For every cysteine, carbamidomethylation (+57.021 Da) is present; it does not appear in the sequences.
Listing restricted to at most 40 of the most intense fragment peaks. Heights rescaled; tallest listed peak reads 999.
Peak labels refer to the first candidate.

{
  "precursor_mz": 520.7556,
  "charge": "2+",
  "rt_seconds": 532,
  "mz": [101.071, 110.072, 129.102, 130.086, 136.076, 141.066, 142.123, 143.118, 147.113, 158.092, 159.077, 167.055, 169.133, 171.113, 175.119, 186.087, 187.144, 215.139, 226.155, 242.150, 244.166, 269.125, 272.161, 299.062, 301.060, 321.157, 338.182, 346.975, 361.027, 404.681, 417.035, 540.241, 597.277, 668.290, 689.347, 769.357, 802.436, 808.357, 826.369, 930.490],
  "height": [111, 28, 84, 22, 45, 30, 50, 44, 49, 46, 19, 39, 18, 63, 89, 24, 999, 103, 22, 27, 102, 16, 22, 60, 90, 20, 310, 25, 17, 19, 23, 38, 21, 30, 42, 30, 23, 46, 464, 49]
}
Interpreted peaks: y1 = 175.119, y2 = 338.182, y4 = 540.241, y7 = 826.369, b2 = 215.139, b3 = 272.161, y1-17 = 158.092, y2-17 = 321.157, y7-18 = 808.357, y7-18^2+ = 404.681, a2 = 187.144, a3 = 244.166, GT-18 internal = 141.066, IG-28 internal = 143.118, GT internal = 159.077, IG internal = 171.113, immonium Q = 101.071, immonium Y = 136.076
Sequence: TIGTQSDYR (prob. 0.99)
Molecular formula: C43H69N13O17 | Error: +3.1 ppm | Cleavages seen: 5 of 8 | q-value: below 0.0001 | Residues whose order the peaks leave open: T1-I2, T4-Q5, S6-D7

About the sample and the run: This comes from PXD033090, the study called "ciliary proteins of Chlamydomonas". Organism(s): Chlamydomonas reinhardtii. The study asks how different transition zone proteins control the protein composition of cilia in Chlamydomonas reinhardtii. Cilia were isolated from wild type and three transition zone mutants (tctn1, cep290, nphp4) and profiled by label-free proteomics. Sample conditions: strain: 21gr (CC-1690, mt+); genotype: wild type; material: cilia. The enzyme used for digestion was trypsin. Which instrument and fragmentation? Q Exactive HF and HCD.